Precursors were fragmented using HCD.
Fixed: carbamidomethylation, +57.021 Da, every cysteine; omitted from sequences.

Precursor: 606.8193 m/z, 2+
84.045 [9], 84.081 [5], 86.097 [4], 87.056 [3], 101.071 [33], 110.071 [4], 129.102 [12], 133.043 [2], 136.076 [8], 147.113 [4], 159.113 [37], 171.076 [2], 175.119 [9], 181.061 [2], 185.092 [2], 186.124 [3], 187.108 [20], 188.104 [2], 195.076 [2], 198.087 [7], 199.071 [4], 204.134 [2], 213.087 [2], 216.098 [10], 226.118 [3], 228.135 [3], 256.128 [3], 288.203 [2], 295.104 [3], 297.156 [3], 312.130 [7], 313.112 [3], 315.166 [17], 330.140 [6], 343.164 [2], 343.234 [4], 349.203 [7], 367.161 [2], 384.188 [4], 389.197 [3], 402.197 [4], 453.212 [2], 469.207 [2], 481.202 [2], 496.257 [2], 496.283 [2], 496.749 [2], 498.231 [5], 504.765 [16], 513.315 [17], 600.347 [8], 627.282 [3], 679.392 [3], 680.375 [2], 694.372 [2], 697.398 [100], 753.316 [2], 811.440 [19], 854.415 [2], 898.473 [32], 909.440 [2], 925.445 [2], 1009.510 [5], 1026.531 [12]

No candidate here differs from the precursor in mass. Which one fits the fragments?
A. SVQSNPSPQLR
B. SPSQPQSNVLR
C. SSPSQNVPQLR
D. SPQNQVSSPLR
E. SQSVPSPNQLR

Candidate A. Compare the matched b and y ions: 13 for A, 4 for B, 4 for C, 4 for D and 6 for E.

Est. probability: 0.99
Fragment assignments: 84.05 -> Q-NH3 immonium; 86.10 -> L/I immonium; 87.06 -> N immonium; 101.07 -> Q immonium; 159.11 -> a2+; 175.12 -> y1+; 185.09 -> int PS; 187.11 -> b2+; 188.10 -> int QS-CO; 198.09 -> int QS-H2O; 216.10 -> int QS; 226.12 -> int PQ; 228.14 -> int VQ; 288.20 -> y2+; 297.16 -> b3-H2O+; 312.13 -> int QSN-H2O; 315.17 -> b3+; 330.14 -> int QSN; 349.20 -> y6++; 384.19 -> b4-H2O+; 402.20 -> b4+; 496.28 -> y4-NH3+; 498.23 -> b5-H2O+; 504.77 -> y9-H2O++; 513.32 -> y4+; 600.35 -> y5+; 679.39 -> y6-H2O+; 680.38 -> y6-NH3+; 697.40 -> y6+; 811.44 -> y7+; 898.47 -> y8+; 925.45 -> b9+; 1009.51 -> y9-NH3+; 1026.53 -> y9+